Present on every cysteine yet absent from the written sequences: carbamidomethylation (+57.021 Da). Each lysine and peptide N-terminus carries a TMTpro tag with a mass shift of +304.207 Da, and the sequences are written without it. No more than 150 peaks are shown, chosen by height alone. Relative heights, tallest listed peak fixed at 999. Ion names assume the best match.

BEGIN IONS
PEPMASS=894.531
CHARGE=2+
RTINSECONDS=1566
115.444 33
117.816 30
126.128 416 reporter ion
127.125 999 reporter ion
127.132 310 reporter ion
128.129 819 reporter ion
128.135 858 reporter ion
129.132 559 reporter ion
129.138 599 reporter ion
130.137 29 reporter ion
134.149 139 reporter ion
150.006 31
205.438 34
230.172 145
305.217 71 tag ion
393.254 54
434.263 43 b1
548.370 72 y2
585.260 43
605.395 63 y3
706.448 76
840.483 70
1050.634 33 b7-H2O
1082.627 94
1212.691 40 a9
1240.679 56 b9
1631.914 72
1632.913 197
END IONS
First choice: ELAIISHDGPK - highly likely, 90%
Molecular formula: C68[13C]14H136N16[15N]4O23; Intensity explained: 85%; Cleavages seen: 3 of 10; Neutral mass: 1787.047 Da; Stretches of unproven order: L2-D8, P10-K11

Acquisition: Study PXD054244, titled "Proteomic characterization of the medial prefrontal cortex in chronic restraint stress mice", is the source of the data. The sample comes from Mus musculus. enzyme=trypsin. Spectrometer: Orbitrap Fusion Lumos.